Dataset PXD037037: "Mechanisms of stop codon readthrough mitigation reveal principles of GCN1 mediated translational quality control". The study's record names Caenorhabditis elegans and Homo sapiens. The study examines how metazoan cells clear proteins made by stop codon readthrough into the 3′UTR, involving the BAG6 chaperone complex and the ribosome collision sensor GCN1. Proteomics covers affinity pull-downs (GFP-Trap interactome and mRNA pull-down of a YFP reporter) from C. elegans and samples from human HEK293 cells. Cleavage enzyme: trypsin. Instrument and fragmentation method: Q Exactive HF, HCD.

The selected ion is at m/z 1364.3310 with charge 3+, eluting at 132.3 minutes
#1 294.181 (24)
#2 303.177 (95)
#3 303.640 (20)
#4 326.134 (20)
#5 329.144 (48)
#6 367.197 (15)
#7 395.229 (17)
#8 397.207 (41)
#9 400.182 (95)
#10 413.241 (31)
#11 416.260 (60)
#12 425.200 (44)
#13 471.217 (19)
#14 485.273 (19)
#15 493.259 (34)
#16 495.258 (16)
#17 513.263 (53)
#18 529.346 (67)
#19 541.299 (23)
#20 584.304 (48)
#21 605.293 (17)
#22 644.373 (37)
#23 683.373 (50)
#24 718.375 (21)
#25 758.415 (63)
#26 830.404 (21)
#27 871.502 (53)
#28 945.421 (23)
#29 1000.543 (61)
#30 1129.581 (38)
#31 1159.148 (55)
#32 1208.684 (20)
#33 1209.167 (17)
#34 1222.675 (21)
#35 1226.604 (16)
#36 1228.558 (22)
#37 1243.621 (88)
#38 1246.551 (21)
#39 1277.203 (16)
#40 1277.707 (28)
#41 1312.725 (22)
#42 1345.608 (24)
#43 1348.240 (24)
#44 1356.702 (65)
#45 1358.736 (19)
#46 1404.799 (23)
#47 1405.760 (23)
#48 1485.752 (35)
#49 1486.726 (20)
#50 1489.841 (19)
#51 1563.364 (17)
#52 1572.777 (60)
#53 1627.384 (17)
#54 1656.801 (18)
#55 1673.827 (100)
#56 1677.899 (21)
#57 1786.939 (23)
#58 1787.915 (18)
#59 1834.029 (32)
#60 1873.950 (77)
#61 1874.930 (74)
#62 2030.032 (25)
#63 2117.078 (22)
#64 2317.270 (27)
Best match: AEQAIAVM(ox)DDSVVAETAGSLSGVSITSELNEELNDLIQR (99%)
Modifications: oxidation on M8; Molecular formula: C170H284N46O68S; Precursor error: -4.6 ppm; Explained intensity: 63%; Bond coverage: 26 of 38; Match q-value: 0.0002; Observed mass: 4089.971 Da; Residues the ladder does not order: A1-Q3, D10-V12, A14-L20, G22-V23, Q38-R39
Labelled peaks: y2 (303.177), y3 (416.260), y4 (529.346), y5 (644.373), y6 (758.415), y7 (871.502), y8 (1000.543), y9 (1129.581), y10 (1243.621), y11 (1356.702), y12 (1485.752), y13 (1572.777), y14 (1673.827), y15 (1786.939), y16 (1873.950), y18 (2030.032), y19 (2117.078), b3 (329.144), b4 (400.182), b5 (513.263), b6 (584.304), b7 (683.373), b8 (830.404), b9 (945.421), b12 (1246.551), b13 (1345.608), y10-NH3 (1226.604), y14-NH3 (1656.801), b5-H2O (495.258), b12-H2O (1228.558), a5 (485.273)